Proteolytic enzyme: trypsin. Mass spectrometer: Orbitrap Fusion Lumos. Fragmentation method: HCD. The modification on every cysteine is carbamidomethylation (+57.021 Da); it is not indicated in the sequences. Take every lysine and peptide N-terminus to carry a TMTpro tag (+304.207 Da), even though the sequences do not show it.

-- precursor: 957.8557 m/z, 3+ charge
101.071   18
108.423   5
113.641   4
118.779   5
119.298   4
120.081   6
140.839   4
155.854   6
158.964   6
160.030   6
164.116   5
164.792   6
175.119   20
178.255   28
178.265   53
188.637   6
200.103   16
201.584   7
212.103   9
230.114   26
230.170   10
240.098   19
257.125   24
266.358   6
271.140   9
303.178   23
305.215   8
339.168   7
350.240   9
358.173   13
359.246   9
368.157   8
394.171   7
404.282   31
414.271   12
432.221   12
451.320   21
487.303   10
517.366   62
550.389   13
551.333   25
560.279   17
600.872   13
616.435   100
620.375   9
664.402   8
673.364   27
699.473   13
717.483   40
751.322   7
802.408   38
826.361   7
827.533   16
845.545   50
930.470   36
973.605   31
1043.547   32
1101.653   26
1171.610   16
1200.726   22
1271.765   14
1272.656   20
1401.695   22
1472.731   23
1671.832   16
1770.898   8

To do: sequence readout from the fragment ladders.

The precursor at m/z 957.8557, charge 3+, has a neutral mass of 2870.545 Da.

Start at 19.018 (water plus a proton) and follow the y series from the C-terminus:
y1 175.119: +156.101 = R
y2 303.178: +128.059 = Q
y3 432.221: +129.043 = E
y4 560.279: +128.058 = Q
y5 673.364: +113.085 = L/I
y6 802.408: +129.044 = E
y7 930.470: +128.062 = Q
y8 1043.547: +113.077 = L/I
y9 1171.610: +128.063 = Q
y10 1272.656: +101.046 = T
y11 1401.695: +129.039 = E
y12 1472.731: +71.036 = A
y14 1671.832: +199.101 = a gap (could be A + Q, in either order)
y15 1770.898: +99.066 = V
From the final y ion to the full peptide (MH+): 1100.65 = an unresolved gap

We read the b series from the N-terminus, starting from a proton (1.007):
b1 404.282: +403.275 = V with the terminal +304.21
b2 517.366: +113.084 = L/I
b3 616.435: +99.069 = V
b4 717.483: +101.048 = T
b5 845.545: +128.062 = Q
b6 973.605: +128.060 = Q
b7 1101.653: +128.048 = Q
b8 1200.726: +99.073 = V
b9 1271.765: +71.039 = A

Given the precursor mass, the b ion at 1271.765 and the y ion at 1472.731 break bonds that are 128.06 apart: Q

The matched peptide reads VLVTQQQVAQAETQLQELQEQR and has a calculated mass of 2870.542 Da. Note that the steps do not separate L from I.

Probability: 0.99
Assignments: 101.071 (imm. Q), 175.119 (y1), 200.103 (AQ internal), 212.103 (TQ-18 internal), 230.114 (TQ internal), 257.125 (QQ internal), 271.140 (AQA internal), 303.178 (y2), 305.215 (intact tag), 358.173 (TQQ internal), 404.282 (b1), 432.221 (y3), 517.366 (b2), 560.279 (y4), 616.435 (b3), 673.364 (y5), 699.473 (b4-18), 717.483 (b4), 802.408 (y6), 827.533 (b5-18), 845.545 (b5), 930.470 (y7), 973.605 (b6), 1043.547 (y8), 1101.653 (b7), 1171.610 (y9), 1200.726 (b8), 1271.765 (b9), 1272.656 (y10), 1401.695 (y11), 1472.731 (y12), 1671.832 (y14), 1770.898 (y15)